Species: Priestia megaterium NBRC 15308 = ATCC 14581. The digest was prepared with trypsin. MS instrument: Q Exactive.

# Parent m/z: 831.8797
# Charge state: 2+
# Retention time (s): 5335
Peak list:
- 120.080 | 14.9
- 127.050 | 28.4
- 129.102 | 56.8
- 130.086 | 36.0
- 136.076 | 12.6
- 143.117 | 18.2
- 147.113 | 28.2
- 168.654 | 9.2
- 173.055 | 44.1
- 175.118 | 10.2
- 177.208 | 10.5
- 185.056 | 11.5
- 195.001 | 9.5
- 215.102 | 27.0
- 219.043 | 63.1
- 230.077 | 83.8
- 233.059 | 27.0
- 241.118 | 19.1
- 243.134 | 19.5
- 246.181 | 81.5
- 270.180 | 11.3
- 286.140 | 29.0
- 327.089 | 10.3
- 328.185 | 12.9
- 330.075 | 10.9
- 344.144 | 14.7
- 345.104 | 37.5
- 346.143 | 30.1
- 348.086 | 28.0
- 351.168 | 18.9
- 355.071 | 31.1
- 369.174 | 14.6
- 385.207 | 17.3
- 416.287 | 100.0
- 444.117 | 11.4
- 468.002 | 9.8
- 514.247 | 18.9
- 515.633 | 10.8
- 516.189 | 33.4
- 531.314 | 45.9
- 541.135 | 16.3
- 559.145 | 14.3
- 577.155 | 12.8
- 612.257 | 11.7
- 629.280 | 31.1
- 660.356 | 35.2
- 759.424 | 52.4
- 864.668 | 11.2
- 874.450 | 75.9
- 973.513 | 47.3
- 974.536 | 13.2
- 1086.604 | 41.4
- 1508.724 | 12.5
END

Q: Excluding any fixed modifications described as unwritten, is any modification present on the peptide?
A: No, none.

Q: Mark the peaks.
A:
147.113  y1 +K
246.181  y2 +V
416.287  y4 +GI
531.314  y5 +D
660.356  y6 +E
759.424  y7 +V
874.450  y8 +D
973.513  y9 +V
1086.604  y10 +L
173.055  b2 +DG
230.077  b3 +G
345.104  b4 +D
577.155  b6 +CE
129.102  y1-H2O
130.086  y1-NH3
559.145  b6-H2O
215.102  int(VD)
219.043  int(DC)
233.059  int(CE)
243.134  int(EL)
270.180  int(GIV)
286.140  int(DGI)
328.185  int(LVD)
330.075  int(DCE-H2O)
344.144  int(DVE)
346.143  int(CEL)
348.086  int(DCE)
385.207  int(DGIV)

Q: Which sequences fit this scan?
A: DGGDCELVDVEDGIVK (prob. 0.99)

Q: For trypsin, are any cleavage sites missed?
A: Count: 0.